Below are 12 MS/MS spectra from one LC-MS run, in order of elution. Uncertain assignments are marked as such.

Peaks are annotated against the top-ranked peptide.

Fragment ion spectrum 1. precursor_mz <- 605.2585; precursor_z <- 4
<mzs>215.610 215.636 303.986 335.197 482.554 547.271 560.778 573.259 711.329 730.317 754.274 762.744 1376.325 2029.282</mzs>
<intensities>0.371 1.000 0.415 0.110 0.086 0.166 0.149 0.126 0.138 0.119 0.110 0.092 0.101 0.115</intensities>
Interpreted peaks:
mz,ion
547.271,y5
560.778,y11^2
730.317,y21^3
754.274,b7
Plausible peptides:
#1 DNSEHNGPM(ox)DGQSGAETKPDSTK	60%
Observed mass: 2417.005 Da

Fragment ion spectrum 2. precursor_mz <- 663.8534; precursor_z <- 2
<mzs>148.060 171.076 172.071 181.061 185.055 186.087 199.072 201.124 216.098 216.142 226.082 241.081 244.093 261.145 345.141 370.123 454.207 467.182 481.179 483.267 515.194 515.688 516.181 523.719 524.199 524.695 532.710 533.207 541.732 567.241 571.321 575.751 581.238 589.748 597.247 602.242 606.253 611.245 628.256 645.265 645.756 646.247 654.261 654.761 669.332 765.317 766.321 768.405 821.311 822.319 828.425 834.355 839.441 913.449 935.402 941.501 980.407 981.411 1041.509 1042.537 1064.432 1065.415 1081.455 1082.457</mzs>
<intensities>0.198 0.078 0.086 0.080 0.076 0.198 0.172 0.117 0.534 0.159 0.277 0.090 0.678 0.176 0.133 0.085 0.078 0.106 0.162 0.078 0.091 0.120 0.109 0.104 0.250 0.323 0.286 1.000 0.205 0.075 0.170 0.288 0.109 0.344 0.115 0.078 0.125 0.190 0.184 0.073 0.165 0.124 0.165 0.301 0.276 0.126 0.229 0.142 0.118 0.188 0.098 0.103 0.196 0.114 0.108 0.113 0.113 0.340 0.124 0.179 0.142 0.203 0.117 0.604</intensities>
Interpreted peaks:
mz,ion
571.321,y6
828.425,y8 +QE
941.501,y9 +L
1042.537,y10 +T
186.087,b2 +AN
201.124,y2-NH3
Plausible peptides:
#1 ANVTLQEPQGAAK	90%
Modifications: none; Precursor mass error: -1.3 ppm; Species: Bos taurus; Observed mass: 1325.692 Da; Order not fixed by the main ion series: A1-N2, Q6-E7, P8-K13
Likely also present: EEEVAVGEGPGPR/2 at m/z 663.32, with y5 483.267, y7 669.332, y8 768.405, y9 839.441

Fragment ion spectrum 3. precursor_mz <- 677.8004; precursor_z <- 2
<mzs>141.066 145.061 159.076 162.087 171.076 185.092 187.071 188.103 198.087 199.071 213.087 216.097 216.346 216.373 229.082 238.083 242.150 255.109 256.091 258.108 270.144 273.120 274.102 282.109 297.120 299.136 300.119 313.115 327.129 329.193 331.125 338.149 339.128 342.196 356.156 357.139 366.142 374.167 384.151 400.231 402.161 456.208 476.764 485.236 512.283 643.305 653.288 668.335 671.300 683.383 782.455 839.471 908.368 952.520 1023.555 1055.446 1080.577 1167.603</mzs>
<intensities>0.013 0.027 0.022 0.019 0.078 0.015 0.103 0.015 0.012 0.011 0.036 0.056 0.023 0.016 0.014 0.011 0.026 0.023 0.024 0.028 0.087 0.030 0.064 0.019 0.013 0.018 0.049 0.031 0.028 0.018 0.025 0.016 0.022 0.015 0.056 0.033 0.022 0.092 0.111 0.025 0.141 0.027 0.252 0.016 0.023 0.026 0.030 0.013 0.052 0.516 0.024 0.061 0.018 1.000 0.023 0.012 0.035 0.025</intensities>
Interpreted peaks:
mz,ion
908.368,y8
1055.446,y9 +F
187.071,b2 +GE
159.076,a2
Plausible peptides:
#1 GEIFGTC(cam)GEEQK	90%
Modifications: carbamidomethylation on C7; Precursor mass error: -0.6 ppm; Species: Bos taurus; Observed mass: 1353.586 Da; Order not fixed by the main ion series: G1-E2, G5-K12

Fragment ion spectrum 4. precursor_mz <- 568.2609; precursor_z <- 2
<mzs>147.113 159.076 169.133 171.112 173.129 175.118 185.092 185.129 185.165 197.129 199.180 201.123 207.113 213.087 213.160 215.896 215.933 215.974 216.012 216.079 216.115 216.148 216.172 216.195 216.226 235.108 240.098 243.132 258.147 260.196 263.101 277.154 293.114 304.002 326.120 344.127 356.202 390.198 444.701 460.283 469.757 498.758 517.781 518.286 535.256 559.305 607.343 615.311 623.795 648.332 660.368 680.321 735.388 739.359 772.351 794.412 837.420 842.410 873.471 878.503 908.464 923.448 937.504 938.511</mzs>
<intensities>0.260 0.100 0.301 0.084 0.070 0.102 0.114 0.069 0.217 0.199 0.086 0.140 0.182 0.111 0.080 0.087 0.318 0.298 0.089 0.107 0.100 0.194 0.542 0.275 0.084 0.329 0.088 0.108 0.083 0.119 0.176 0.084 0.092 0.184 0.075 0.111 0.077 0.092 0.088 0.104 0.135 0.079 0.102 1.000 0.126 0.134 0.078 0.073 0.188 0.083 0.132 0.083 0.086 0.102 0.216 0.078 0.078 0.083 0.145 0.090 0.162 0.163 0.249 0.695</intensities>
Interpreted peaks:
mz,ion
147.113,y1 +K
260.196,y2 +L
607.343,y5 +FAE
235.108,b2 +YA
837.420,y7-CH4SO
207.113,a2
Plausible peptides:
#1 YAM(ox)M(ox)FAELK	90%
Modifications: oxidation on M3 and oxidation on M4; Precursor mass error: -1.5 ppm; Species: Bos taurus; Observed mass: 1134.507 Da; Order not fixed by the main ion series: Y1-A2, F5-E7

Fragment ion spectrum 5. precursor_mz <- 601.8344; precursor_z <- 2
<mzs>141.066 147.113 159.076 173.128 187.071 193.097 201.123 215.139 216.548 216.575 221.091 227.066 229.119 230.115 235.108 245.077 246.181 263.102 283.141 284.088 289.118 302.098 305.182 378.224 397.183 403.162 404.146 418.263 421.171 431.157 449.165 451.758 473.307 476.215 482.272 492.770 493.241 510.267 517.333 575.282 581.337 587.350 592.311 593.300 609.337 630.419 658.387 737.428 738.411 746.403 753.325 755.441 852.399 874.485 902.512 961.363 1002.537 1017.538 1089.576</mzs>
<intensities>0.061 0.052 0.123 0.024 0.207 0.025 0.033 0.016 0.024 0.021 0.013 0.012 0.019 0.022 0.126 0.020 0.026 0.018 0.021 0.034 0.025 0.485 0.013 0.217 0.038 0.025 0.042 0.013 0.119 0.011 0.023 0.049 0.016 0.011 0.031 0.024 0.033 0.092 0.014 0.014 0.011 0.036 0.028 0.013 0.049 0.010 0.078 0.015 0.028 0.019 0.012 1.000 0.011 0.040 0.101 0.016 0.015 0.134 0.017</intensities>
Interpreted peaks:
mz,ion
147.113,y1 +K
305.182,y3 +GT
418.263,y4 +L
517.333,y5 +V
630.419,y6 +I
874.485,y8 +DE
1002.537,y9 +Q
1089.576,y10 +S
201.123,b2 +LS
492.770,y9-H2O^2
173.128,a2
Plausible peptides:
#1 LSQDEIVLGTK	90%
Modifications: none; Precursor mass error: -1.0 ppm; Species: Bos taurus; Observed mass: 1201.654 Da; Order not fixed by the main ion series: D4-E5, G9-T10
Likely also present: GEDFPANNIVK/2 at m/z 602.30, with b2 187.071, y2 246.181, b3 302.098, b4 449.165, y4 473.307, y5 587.350, y6 658.387, y7 755.441, y8 902.512, y9 1017.538

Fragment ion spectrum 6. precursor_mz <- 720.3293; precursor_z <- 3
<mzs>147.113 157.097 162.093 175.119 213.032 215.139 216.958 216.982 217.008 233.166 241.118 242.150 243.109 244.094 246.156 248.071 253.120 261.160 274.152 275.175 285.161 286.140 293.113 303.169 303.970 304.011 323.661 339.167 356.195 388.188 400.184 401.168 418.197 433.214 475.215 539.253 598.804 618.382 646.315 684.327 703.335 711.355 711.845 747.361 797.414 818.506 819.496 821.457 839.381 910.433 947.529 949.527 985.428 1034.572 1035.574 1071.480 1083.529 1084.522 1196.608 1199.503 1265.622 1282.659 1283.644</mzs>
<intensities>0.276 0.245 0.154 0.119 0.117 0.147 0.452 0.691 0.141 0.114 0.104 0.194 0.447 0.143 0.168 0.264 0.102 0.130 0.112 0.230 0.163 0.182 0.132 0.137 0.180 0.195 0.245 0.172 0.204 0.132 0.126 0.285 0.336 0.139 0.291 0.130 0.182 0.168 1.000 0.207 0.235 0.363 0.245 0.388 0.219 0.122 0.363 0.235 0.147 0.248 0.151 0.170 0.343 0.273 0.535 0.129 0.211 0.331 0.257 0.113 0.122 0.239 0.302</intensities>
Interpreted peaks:
mz,ion
175.119,y1 +R
246.156,y2 +A
646.315,y6
323.661,y6^2
747.361,y7 +T
910.433,y8 +Y
1199.503,y10 +EC(cam)
242.150,b2 +LQ
684.327,b7
797.414,b8 +I
539.253,b5-NH3
244.094,internal-DAG
286.140,internal-TPS
401.168,internal-PSTD
Plausible peptides:
#1 LQAQDAGIYEC(cam)YTPSTDAR	99%
Modifications: carbamidomethylation on C11; Precursor mass error: +1.1 ppm; Species: Bos taurus; Observed mass: 2157.966 Da; Order not fixed by the main ion series: L1-Q2, A3-G7, E10-C11, P14-D17

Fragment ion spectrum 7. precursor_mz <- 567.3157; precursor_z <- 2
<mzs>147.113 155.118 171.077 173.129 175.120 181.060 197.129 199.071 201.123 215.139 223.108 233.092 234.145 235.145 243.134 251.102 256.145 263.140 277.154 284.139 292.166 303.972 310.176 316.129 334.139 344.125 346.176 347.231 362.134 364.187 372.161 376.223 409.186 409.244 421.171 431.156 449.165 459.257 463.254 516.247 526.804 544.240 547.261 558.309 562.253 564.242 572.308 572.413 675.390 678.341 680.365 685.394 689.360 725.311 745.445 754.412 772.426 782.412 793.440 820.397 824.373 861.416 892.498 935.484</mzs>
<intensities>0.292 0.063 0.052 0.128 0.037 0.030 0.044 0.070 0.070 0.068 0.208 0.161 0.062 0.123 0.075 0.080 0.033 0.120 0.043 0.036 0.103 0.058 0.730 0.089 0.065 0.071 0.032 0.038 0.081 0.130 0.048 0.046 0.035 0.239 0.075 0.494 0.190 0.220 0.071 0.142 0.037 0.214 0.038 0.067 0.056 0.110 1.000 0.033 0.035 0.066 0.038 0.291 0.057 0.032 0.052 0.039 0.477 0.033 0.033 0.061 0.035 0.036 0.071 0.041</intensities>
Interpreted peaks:
mz,ion
147.113,y1 +K
234.145,y2 +S
347.231,y3 +I
745.445,y7
372.161,b3-NH3
558.309,p-H2O^2
Plausible peptides:
#1 QLM(ox)ADLVISK	90%
Modifications: oxidation on M3; Precursor mass error: +0.6 ppm; Species: Bos taurus; Observed mass: 1132.617 Da; Order not fixed by the main ion series: Q1-M3, A4-V7

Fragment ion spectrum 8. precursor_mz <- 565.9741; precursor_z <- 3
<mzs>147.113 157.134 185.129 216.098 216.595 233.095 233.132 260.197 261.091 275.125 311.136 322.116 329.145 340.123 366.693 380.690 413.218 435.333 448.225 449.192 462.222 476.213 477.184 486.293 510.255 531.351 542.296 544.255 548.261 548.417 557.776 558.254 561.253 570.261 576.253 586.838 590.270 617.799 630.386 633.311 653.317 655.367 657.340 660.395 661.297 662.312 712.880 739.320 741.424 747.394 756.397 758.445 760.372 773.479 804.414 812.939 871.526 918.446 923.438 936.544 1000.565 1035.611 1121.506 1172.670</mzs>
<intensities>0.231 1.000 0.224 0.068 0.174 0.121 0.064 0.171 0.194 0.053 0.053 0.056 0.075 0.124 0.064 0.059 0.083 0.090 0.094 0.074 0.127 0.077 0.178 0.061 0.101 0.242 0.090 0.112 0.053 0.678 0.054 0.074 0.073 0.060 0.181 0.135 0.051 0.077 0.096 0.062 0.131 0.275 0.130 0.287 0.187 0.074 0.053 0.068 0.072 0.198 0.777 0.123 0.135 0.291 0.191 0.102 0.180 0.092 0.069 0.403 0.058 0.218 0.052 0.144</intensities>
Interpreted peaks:
mz,ion
147.113,y1 +K
260.197,y2 +L
531.351,y5 +GTL
660.395,y6 +E
773.479,y7 +L
936.544,y8 +Y
1035.611,y9 +V
1172.670,y10 +H
586.838,y10^2
655.367,y11^2 +H
712.880,y12^2 +D
756.397,y13^2 +S
812.939,y14^2 +L
542.296,y14^3
185.129,b2 +AL
760.372,b7
380.690,b7^2
923.438,b8 +Y
462.222,b8^2
747.394,y13-H2O^2
653.317,b12-H2O^2
157.134,a2
275.125,internal-HH
322.116,internal-SDH-H2O
340.123,internal-SDH
477.184,internal-SDHH
Plausible peptides:
#1 ALSDHHVYLEGTLLK	90%
Modifications: none; Precursor mass error: +0.8 ppm; Observed mass: 1694.900 Da; Order not fixed by the main ion series: G11-L13

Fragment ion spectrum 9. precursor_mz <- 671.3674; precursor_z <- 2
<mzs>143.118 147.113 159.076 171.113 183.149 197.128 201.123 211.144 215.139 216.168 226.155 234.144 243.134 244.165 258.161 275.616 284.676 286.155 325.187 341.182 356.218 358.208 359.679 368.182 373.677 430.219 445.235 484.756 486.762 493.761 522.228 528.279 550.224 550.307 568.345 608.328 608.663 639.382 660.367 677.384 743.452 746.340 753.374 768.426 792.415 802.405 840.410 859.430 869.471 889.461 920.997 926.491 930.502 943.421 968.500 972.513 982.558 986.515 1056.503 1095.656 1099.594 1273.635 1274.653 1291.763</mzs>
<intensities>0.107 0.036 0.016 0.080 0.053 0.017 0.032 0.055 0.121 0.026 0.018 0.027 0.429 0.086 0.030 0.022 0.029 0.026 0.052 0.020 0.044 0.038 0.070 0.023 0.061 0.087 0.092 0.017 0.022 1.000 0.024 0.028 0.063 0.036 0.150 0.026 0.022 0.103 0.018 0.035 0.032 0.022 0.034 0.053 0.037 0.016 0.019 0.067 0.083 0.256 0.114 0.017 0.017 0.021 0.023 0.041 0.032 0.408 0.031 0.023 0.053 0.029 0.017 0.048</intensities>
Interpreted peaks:
mz,ion
147.113,y1 +K
234.144,y2 +S
677.384,y7
792.415,y8 +D
889.461,y9 +P
445.235,y9^2
986.515,y10 +P
493.761,y10^2
1099.594,y11 +L
550.307,y11^2
243.134,b2 +LE
356.218,b3 +L
968.500,y10-H2O
484.756,y10-H2O^2
215.139,a2
159.076,internal-SA
183.149,internal-LP-CO
201.123,internal-LS
211.144,internal-LP
Plausible peptides:
#1 LELPPDATSALSK	99%
Modifications: none; Precursor mass error: +1.1 ppm; Species: Bos taurus; Observed mass: 1340.720 Da; Order not fixed by the main ion series: L1-E2, A7-L11

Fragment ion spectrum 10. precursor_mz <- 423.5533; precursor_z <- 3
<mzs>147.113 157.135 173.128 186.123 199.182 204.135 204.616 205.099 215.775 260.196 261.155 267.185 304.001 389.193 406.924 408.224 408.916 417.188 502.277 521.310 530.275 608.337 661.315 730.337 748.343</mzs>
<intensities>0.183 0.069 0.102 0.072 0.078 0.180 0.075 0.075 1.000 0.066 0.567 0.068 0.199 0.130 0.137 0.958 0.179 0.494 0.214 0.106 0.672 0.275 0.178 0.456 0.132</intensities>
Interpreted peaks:
mz,ion
147.113,y1 +K
260.196,y2 +L
204.135,y3^2 +F
521.310,y4 +N
261.155,y4^2
748.343,b6
730.337,b6-H2O
Plausible peptides:
#1 VHYNYANFLK	65%
#2 DRGNAFFKEGK	5%
Observed mass: 1267.638 Da

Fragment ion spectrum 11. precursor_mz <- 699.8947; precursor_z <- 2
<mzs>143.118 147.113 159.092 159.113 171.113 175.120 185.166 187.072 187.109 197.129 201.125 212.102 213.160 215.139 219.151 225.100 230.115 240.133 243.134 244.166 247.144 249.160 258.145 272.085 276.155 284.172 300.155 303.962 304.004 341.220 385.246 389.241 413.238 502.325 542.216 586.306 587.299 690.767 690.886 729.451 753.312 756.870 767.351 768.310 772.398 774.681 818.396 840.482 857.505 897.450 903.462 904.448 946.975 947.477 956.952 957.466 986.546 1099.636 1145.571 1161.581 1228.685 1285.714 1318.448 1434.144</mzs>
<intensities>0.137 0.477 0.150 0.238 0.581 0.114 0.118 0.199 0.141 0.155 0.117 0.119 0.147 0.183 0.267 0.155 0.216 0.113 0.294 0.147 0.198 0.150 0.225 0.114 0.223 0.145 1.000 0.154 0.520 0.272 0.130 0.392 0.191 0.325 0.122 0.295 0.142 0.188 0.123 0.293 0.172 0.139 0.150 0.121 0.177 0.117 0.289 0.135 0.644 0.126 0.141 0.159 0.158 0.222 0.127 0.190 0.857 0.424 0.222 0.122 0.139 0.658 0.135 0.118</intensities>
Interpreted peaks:
mz,ion
147.113,y1 +K
276.155,y2 +E
389.241,y3 +L
502.325,y4 +L
729.451,y6 +NL
857.505,y7 +Q
986.546,y8 +E
1099.636,y9 +L
1228.685,y10 +E
1285.714,y11 +G
171.113,b2 +IG
300.155,b3 +E
413.238,b4 +L
897.450,b8
258.145,y2-H2O
840.482,y7-NH3
767.351,b7-NH3
143.118,a2
385.246,a4
690.886,p-H2O^2
187.072,internal-GE
215.139,internal-EL-CO
243.134,internal-EL
341.220,internal-NLL
Plausible peptides:
#1 IGELEQNLLLEK	99%
Modifications: none; Precursor mass error: -1.2 ppm; Species: Bos taurus; Observed mass: 1397.775 Da; Order not fixed by the main ion series: N7-L8

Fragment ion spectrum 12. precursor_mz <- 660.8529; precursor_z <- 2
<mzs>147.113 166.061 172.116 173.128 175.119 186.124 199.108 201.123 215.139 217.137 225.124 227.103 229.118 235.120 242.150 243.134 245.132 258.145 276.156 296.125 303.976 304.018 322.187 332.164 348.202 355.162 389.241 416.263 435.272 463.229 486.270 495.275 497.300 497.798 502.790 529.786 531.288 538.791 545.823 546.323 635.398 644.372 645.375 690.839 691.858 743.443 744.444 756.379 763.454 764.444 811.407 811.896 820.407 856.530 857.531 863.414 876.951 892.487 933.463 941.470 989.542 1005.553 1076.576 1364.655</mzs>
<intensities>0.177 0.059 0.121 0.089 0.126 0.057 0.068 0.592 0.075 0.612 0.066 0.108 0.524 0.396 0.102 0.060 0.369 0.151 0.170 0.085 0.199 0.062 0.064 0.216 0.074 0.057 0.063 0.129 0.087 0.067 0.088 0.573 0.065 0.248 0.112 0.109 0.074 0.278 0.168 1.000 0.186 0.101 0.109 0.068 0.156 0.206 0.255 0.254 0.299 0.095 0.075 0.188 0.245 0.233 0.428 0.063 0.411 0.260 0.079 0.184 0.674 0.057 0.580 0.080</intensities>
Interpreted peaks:
mz,ion
175.119,y1 +R
322.187,y2 +F
435.272,y3 +L
763.454,y6 +QTV
892.487,y7 +E
989.542,y8 +P
495.275,y8^2
1076.576,y9 +S
538.791,y9^2
245.132,b2 +ML
332.164,b3 +S
486.270,y8-H2O^2
529.786,y9-H2O^2
217.137,a2
355.162,internal-PEQ
Plausible peptides:
#1 MLSPEQTVLFR	99%
Modifications: none; Precursor mass error: +0.4 ppm; Species: Bos taurus; Observed mass: 1319.691 Da; Order not fixed by the main ion series: M1-L2, Q6-V8

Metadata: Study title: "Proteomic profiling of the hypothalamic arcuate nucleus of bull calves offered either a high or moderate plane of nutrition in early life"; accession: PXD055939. The sample was sourced from Bos taurus. Conditions of this sample: material: hypothalamic arcuate nucleus. The digesting enzyme was trypsin. The instrument in this experiment was Q Exactive HF; ions were fragmented by HCD.